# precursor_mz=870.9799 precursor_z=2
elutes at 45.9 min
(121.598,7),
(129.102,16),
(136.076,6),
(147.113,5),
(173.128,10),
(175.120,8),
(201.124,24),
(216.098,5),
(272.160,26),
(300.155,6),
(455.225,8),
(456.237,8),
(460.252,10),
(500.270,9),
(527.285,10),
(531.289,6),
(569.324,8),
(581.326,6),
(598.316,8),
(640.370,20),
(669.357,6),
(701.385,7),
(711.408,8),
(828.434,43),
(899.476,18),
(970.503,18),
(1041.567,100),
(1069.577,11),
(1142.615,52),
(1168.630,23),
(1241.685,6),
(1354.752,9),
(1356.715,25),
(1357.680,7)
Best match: TVALDVTPTAAAVAPTSR
Certainty: high
Calculated mass: 1739.9418 Da; Bonds covered: 9 of 17; From protein: Antifreeze glycopeptide AFGP polyprotein (FRAAL2292, Q0RNE8)
Identified fragments:
mz,ion
175.120,y(1)
460.252,y(4)
531.289,y(5)
1041.567,y(11)
1142.615,y(12)
1241.685,y(13)
1356.715,y(14)
201.124,b(2)
272.160,b(3)
500.270,b(5)
581.326,b(6)-H2O
173.128,a(2)
300.155,int ALD

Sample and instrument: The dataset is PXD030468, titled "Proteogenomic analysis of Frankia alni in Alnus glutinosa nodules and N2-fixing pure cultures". Sampled organism(s): Frankia alni. Proteogenomic comparison of the nitrogen-fixing actinobacterium Frankia alni in symbiosis (Alnus glutinosa root nodules, 21 days after inoculation) with nitrogen-replete pure cultures grown on propionate and ammonium. Proteins were quantified by spectral counting to find those more or less abundant in nodules. Conditions of this sample: strain: ACN14a. The proteins were cleaved with trypsin. Instrument for these spectra: Q Exactive HF.